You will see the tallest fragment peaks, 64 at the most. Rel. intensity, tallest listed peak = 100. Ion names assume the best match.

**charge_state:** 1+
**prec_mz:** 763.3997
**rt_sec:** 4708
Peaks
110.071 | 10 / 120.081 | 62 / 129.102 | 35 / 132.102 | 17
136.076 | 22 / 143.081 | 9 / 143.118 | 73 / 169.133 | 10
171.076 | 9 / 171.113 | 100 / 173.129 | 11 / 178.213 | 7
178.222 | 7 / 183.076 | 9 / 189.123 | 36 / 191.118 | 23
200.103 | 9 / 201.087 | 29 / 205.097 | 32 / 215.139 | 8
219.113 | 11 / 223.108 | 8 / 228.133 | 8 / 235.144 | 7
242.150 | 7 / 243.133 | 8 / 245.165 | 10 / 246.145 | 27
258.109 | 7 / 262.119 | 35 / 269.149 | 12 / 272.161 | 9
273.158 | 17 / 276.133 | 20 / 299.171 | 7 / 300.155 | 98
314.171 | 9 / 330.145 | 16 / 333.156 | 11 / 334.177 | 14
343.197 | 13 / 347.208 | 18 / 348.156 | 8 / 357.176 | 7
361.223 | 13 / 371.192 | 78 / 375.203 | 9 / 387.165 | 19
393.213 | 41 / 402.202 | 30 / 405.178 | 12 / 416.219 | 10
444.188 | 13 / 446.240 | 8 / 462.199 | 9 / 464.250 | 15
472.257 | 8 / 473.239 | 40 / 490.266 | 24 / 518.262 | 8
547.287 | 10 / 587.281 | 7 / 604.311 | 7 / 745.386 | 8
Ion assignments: 132.102 -> y1; 189.123 -> y2; 246.145 -> y3; 393.213 -> y4; 464.250 -> y5; 171.113 -> b2; 300.155 -> b3; 371.192 -> b4; 518.262 -> b5; 228.133 -> y3-H2O; 375.203 -> y4-H2O; 143.118 -> a2; 272.161 -> a3; 343.197 -> a4; 490.266 -> a5; 745.386 -> p-H2O; 183.076 -> int EA-H2O; 191.118 -> int AF-CO; 201.087 -> int EA; 205.097 -> int FG; 215.139 -> int LE-CO; 219.113 -> int AF; 243.133 -> int LE; 262.119 -> int FGG; 276.133 -> int AFG; 314.171 -> int LEA; 330.145 -> int EAF-H2O; 333.156 -> int AFGG; 348.156 -> int EAF; 405.178 -> int EAFG; 120.081 -> immonium F
Interpretation: GLEAFGGL
Chance of being right: 99%
Other candidates: -
Modified residues: none
Elemental formula: C35H54N8O11
Calculated mass: 762.3912 Da
Error: +1.6 ppm
Explained intensity: 67%
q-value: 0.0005
Protein: Hydroxymethylglutaryl-CoA synthase, mitochondrial (HMGCS2, P54868)
Protein positions: 334-341
Order taken from the database: G1-L2

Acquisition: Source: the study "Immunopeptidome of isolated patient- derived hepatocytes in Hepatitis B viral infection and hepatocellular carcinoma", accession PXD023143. Sampled organism(s): Homo sapiens. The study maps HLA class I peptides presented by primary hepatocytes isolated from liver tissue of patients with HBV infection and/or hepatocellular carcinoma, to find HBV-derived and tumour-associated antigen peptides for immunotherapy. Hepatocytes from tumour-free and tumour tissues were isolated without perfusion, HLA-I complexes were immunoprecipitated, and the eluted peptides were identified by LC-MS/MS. Keep in mind that nobody digested this sample with a protease before measuring it. Fragmentation: HCD; instrument: Orbitrap Fusion Lumos.